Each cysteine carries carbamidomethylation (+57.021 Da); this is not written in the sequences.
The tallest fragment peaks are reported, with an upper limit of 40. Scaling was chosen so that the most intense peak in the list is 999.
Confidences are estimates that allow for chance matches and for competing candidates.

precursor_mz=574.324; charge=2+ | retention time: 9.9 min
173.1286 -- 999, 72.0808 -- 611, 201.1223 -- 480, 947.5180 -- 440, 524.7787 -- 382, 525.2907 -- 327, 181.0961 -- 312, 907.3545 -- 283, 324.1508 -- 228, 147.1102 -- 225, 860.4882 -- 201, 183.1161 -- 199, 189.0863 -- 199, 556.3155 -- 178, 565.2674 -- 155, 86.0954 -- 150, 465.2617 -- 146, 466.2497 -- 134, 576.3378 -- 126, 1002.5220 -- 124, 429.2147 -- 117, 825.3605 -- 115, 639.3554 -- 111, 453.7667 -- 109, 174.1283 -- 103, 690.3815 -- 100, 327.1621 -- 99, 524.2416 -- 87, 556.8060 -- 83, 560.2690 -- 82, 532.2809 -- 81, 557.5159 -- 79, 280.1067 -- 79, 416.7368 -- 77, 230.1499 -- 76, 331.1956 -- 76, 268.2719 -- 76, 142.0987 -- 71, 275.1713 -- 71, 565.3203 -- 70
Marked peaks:
| m/z | ion |
|---|---|
| 147.1102 | y1 +K |
| 275.1713 | y2 +Q |
| 576.3378 | y5 +STI |
| 690.3815 | y6 +N |
| 860.4882 | y8 +GL |
| 947.5180 | y9 +S |
| 524.7787 | y10++ +T |
| 201.1223 | b2 +VT |
| 465.2617 | y9-H2O++ |
| 183.1161 | b2-H2O |
| 327.1621 | b4-H2O |
| 173.1286 | a2 |
| 565.3203 | p-H2O++ |
| 189.0863 | internal-TS |
| 72.0808 | imm V |
| 86.0954 | imm L/I |
Potential peptides:
1. VTSGLNSTIQK	99%
Modified residues: none | Calculated mass: 1146.6245 Da | Share of listed intensity explained: 59% | Bonds covered: 7 of 10 | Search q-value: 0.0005 | Source protein: Serine/threonine-protein phosphatase (PPP1CC, A0A9L0SLC8) | Residues: 315-325 | Taxon: Equus caballus | Residues whose order the peaks leave open: G4-L5, S7-I9

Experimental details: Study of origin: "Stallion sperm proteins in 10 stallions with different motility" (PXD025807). Sample from Equus caballus. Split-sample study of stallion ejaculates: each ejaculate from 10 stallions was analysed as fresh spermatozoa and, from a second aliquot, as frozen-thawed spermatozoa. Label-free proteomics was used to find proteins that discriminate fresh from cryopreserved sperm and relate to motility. Recorded for this sample: material: spermatozoa; method: reversed-phase UHPLC, positive ESI, Q-TOF, auto MS/MS, label-free. The sample was digested using trypsin. Method used for fragmentation: CID.